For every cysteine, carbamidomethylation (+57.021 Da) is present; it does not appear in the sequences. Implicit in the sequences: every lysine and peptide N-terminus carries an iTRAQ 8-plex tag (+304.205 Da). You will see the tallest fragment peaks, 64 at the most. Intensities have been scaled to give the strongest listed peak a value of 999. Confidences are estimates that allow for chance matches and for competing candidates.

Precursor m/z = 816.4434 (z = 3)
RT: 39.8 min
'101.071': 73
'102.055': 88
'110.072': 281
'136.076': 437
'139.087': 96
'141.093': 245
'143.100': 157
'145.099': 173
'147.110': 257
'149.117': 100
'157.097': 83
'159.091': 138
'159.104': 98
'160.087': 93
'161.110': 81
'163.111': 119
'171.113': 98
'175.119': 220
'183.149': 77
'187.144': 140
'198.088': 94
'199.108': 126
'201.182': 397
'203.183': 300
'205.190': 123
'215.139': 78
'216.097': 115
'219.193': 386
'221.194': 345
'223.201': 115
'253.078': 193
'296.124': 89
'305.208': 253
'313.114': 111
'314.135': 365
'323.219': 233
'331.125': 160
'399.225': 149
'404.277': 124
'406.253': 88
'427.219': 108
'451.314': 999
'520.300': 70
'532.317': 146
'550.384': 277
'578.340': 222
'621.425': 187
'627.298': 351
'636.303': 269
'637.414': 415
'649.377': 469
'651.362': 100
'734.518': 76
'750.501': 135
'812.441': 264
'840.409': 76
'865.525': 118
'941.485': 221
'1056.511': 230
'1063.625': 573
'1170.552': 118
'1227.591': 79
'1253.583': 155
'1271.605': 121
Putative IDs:
1) TTAAYEDNTLPTDISVK | 0.99
Modifications: only the fixed ones
Chemical formula: C93[13C]14H175N25[15N]2O37
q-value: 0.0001
From protein: Aminopeptidase (C7M84_014558, A0A423ST31)
Organism: Penaeus vannamei
Neutral mass: 2446.308 Da
Peptide ends: one end was not made by the enzyme
Annotated peaks: 451.314 = y1; 1063.625 = y7; 649.377 = b4; 136.076 = Imm-Y; 637.414 = y3; 314.135 = internal PTD; 550.384 = y2; 812.441 = b5; 1056.511 = b7; 578.340 = b3; 941.485 = b6; 331.125 = internal DNT; 1253.583 = b9-H2O; 532.317 = y7^2; 750.501 = y4; 1271.605 = b9; 865.525 = y5; 1170.552 = b8; 313.114 = internal DNT-H2O; 427.219 = internal LPTD; 296.124 = internal PTD-H2O; 102.055 = Imm-E; 406.253 = b1

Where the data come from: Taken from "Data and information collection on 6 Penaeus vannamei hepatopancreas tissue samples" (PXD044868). The sample was taken from Penaeus vannamei. Recorded for this sample: material: hepatopancreas; treatment: white spot syndrome virus infection; time: 12 h post infection. enzyme=trypsin. Spectrometer: Q Exactive HF.